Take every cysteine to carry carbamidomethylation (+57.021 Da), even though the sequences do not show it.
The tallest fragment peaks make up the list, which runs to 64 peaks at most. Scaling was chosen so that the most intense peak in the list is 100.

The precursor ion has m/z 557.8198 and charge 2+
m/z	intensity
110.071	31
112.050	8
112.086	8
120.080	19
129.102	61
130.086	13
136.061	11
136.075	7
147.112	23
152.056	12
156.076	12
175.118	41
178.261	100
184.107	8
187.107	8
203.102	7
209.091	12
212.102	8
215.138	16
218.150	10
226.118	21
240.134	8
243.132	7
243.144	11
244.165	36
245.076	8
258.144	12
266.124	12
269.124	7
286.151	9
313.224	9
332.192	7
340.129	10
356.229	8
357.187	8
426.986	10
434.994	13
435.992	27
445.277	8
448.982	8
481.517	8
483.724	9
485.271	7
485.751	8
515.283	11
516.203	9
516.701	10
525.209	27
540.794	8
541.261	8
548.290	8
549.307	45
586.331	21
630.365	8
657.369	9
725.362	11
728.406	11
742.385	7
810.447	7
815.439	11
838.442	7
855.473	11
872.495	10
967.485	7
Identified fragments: [(175.118, "y(1)"), (630.365, "y(5)"), (872.495, "y(7)"), (243.144, "b(2)"), (356.229, "b(3)"), (485.271, "b(4)"), (742.385, "y(6)-NH3"), (855.473, "y(7)-NH3"), (226.118, "b(2)-NH3"), (549.307, "prec-NH3++"), (112.086, "imm R-NH3")]
Best hit: NKLEGEIRR
Conf.: fairly high, 95%
Monoisotopic mass: 1113.6255 Da; Neutral mass: 1113.625 Da

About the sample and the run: Species: Homo sapiens. Sample conditions: strain: HEK293T expressing RUNX1-Clu-Myc; genotype: overexpression of RUNX1-Clu-Myc; treatment: MG132 then Lanatoside C; dose: MG132 5 µM; time: MG132 1 h, then Lanatoside C 6 h. enzyme=trypsin. Run on Orbitrap Fusion Lumos, fragmented with HCD.